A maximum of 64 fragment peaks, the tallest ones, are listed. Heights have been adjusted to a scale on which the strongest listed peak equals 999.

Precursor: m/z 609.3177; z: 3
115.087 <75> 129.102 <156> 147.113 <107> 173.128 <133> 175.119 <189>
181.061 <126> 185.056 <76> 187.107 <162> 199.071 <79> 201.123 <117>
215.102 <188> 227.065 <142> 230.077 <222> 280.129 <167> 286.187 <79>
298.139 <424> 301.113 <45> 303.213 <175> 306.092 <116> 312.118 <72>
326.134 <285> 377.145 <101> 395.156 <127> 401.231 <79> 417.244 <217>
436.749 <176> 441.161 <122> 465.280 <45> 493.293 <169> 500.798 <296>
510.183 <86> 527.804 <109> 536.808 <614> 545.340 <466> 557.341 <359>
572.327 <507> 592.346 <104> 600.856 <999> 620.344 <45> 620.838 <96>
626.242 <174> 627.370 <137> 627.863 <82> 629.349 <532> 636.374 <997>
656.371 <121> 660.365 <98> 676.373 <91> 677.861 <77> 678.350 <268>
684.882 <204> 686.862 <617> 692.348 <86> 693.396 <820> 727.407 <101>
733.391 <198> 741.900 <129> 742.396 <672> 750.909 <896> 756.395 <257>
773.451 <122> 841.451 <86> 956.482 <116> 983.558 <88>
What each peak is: {"y1": 147.113, "y2": 303.213, "y4": 545.340, "y5": 660.365, "y6": 773.451, "y7 2+": 465.280, "y8 2+": 500.798, "y9 2+": 557.341, "y10 2+": 600.856, "y11 2+": 636.374, "y12 2+": 693.396, "y13 2+": 750.909, "b2": 227.065, "b3": 326.134, "b4": 441.161, "b6": 626.242, "y1-H2O": 129.102, "y2-NH3": 286.187, "y8-NH3": 983.558, "y10-NH3 2+": 592.346, "y11-H2O 2+": 627.370, "y11-NH3 2+": 627.863, "y12-NH3 2+": 684.882, "y13-H2O 2+": 741.900, "y13-NH3 2+": 742.396, "a2": 199.071, "a3": 298.139, "internal-SL-CO": 173.128, "internal-DV-CO": 187.107, "internal-SL": 201.123, "internal-DV": 215.102, "internal-DN": 230.077, "internal-DNA": 301.113}
Leading candidate: (pyro)-QDVDNASLARLDLERK
Confidence: 0.99
Mods: cyclisation to pyroglutamate on the N-terminus | Theoretical neutral mass: 1824.9330 Da | Backbone bonds with an ion: 13 of 15 | Species: Homo sapiens

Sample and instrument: The specimen is from Homo sapiens. Experimental condition: material: T lymphocyte nuclei; extract: TiO2 phosphopeptide enrichment; silac mix: resting vs IL-2 stimulated 5 min. Proteolytic enzyme: trypsin. Precursors were fragmented using HCD.